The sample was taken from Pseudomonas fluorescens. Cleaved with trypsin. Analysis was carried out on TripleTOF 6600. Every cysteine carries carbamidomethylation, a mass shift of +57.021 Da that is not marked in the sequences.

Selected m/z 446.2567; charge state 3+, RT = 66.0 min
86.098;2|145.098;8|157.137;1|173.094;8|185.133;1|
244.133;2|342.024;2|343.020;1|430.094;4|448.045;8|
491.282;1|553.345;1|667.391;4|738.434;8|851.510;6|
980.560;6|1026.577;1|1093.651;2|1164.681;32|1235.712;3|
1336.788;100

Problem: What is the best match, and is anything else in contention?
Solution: TAALELANHLGVK (0.99)

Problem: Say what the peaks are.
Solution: 86.10 (imm L/I), 145.10 (a2), 173.09 (b2), 244.13 (b3), 553.35 (y5), 667.39 (y6), 738.43 (y7), 851.51 (y8), 980.56 (y9), 1093.65 (y10), 1164.68 (y11), 1235.71 (y12)

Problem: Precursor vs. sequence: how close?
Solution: Referenced to the computed m/z of 446.2576, the error is -2.1 ppm.

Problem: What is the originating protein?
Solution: Amidophosphoribosyltransferase (purF, A0A5E6MJL6), residues 306 to 318; it is shared, with other genes numbering 2.

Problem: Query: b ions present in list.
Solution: b2 and b3.